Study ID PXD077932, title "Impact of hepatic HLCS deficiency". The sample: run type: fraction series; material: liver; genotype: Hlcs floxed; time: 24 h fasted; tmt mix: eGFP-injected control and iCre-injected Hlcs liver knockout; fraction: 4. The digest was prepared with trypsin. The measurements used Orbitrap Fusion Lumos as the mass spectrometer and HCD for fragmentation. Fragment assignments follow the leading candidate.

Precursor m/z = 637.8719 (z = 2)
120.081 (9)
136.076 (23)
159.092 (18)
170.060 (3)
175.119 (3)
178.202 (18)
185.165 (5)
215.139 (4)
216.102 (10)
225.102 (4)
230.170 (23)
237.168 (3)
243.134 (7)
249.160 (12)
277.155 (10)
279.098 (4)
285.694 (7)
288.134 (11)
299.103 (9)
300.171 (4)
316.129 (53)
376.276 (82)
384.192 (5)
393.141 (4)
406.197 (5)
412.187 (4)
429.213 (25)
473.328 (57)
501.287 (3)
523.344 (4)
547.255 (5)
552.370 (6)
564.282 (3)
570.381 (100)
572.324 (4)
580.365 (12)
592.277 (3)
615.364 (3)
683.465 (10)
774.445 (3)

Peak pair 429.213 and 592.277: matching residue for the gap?
For a gap of 163.064, the match is tyrosine (Y), with residue mass 163.063.

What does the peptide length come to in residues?
The peptide is 8 residues long.

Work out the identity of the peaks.
376.276 = y1 +K(tmt) | 473.328 = y2 +P | 570.381 = y3 +P | 683.465 = y4 +I | 316.129 = b2 +WE | 429.213 = b3 +L | 592.277 = b4 +Y | 552.370 = y3-H2O | 288.134 = a2 | 564.282 = a4 | 215.139 = int EL-CO | 243.134 = int EL | 249.160 = int LY-CO | 277.155 = int LY | 406.197 = int ELY | 136.076 = Imm-Y | 159.092 = Imm-W | 230.170 = cleaved tag

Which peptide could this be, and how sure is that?
WELYIPPK(tmt)
Match probability: 0.99
Next best: n/a